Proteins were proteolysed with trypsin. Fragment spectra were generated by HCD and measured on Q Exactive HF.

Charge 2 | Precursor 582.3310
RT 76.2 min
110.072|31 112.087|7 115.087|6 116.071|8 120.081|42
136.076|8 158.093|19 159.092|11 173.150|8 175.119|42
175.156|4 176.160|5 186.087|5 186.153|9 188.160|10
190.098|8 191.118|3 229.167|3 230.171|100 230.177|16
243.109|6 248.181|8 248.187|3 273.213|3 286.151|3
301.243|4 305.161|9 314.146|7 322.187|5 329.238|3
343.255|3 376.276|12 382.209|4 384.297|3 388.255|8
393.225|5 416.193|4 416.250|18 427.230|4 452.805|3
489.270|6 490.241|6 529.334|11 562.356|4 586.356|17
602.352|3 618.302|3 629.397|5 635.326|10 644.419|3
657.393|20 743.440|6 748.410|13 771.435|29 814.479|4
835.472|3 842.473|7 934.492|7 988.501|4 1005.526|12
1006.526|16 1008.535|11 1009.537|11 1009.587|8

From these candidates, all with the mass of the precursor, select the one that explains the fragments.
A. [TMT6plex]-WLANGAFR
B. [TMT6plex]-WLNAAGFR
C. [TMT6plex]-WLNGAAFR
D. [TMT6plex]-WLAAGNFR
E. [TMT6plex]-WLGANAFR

E ([TMT6plex]-WLGANAFR). Compare the matched b and y ions: 9 for A, 7 for B, 9 for C, 7 for D and 11 for E.

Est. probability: 99%
Assignments:
ion	m/z
y1 +R	175.119
y2 +F	322.187
y3 +A	393.225
y6 +GAN	635.326
y7 +L	748.410
b1 +[TMT6plex]-W	416.250
b2 +L	529.334
b3 +G	586.356
b4 +A	657.393
b5 +N	771.435
b6 +A	842.473
y1-17	158.093
y2-17	305.161
y4-17	490.241
y6-17	618.302
a1	388.255
a4	629.397
a5	743.440
a6	814.479
internal AN	186.087
internal GAN	243.109
internal GANA	314.146
imm(R-17)	112.087
imm(F)	120.081
imm(W)	159.092
intact tag	230.171